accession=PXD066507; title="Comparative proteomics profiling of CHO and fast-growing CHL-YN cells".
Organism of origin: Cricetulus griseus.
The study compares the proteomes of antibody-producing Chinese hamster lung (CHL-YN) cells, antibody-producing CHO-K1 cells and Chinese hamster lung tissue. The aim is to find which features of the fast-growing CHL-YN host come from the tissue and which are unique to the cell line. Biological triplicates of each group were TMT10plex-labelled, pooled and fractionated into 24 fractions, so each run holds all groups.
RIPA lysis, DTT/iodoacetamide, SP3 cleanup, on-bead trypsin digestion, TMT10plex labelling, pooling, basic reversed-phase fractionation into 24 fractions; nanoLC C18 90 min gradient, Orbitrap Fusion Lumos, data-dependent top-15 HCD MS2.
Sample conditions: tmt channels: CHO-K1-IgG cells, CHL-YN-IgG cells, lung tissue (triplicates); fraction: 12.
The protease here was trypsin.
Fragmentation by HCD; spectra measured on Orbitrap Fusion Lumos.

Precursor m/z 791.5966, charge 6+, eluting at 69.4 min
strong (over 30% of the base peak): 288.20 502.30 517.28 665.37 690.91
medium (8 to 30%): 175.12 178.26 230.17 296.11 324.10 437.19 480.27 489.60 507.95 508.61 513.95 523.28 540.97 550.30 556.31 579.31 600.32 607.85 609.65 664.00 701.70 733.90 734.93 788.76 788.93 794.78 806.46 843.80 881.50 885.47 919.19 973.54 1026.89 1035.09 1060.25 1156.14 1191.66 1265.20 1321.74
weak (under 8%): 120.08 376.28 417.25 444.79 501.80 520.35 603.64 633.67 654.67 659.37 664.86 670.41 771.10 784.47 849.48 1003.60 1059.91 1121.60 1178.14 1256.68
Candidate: (+229.16)-AVMK(+229.16)DPNDHTVC(+57.02)YLLFANQSEK(+229.16)DILLRPELEELR
Probability: 99%
Error: +0.5 ppm
Matched intensity: 74%
Cleavages seen: 20 of 33
Observed mass: 4743.536 Da
Annotated peaks: 120.08 (imm. F), 175.12 (y1), 230.17 (intact tag), 288.20 (y2), 296.11 (internal C(+57.02)Y-CO), 324.10 (internal C(+57.02)Y), 417.25 (y3), 437.19 (internal C(+57.02)YL), 444.79 (b4++), 489.60 (b9+++), 502.30 (b5++), 523.28 (b10+++), 556.31 (b11+++), 607.85 (b7++), 609.65 (b12+++), 659.37 (y5), 664.00 (b13+++), 665.37 (b8++), 690.91 (y11++), 701.70 (b14+++), 733.90 (b9++), 771.10 (y17+++), 788.76 (p-NH3^6), 788.93 (p-NH3^6 13C), 794.78 (y18+++), 843.80 (y19+++), 881.50 (y20+++), 885.47 (y7), 919.19 (y21+++), 973.54 (y22+++), 1003.60 (b5), 1026.89 (y23+++), 1035.09 (y15++), 1059.91 (y24+++), 1060.25 (y24+++ 13C), 1156.14 (y17++), 1191.66 (y18++), 1256.68 (y19-NH3++), 1265.20 (y19++), 1321.74 (y20++)